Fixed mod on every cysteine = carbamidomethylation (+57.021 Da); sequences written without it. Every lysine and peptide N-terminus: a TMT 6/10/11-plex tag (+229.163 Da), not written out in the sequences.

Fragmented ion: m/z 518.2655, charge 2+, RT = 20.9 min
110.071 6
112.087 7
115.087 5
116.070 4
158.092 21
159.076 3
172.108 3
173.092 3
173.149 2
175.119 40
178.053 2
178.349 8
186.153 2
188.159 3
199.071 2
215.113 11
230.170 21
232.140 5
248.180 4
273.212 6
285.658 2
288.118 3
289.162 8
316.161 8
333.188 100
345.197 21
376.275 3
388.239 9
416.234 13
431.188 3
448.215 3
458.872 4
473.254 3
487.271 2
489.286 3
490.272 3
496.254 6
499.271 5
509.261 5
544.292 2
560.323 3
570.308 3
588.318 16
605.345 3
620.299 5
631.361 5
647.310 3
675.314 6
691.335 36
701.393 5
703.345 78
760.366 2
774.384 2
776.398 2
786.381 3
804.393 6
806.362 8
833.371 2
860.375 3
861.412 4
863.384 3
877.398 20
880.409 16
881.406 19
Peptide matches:
  DATADTGR [0.99]
Chemical formula: C38[13C]4H71N12[15N]O17
Matched intensity: 71%
Protein's organism: Homo sapiens
Cleavage: one end was not made by the enzyme
Fragment matches:
imm. R-NH3 112.087
y1-NH3 158.092
int. TG 159.076
int. AT 173.092
y1 175.119
y2-NH3 215.113
intact tag 230.170
y2 232.140
int. TAD 288.118
y3-NH3 316.161
y3 333.188
b1 345.197
a2 388.239
b2 416.234
y4-NH3 431.188
y4 448.215
a3 489.286
b3-H2O 499.271
prec-H2O 2+ 509.261
a4 560.323
b4-H2O 570.308
b4 588.318
y6 620.299
y7 691.335
b5 703.345
a6 776.398
b6-H2O 786.381
b6 804.393
b7 861.412

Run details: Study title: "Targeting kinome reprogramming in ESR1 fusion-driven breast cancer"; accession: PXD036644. Organisms in this study: Homo sapiens and Mus musculus. Conditions of this sample: material: patient-derived xenograft tumor; clinical group: ER-positive breast cancer; fraction: 04. The digesting enzyme was trypsin. Run on LTQ Orbitrap, fragmented with HCD.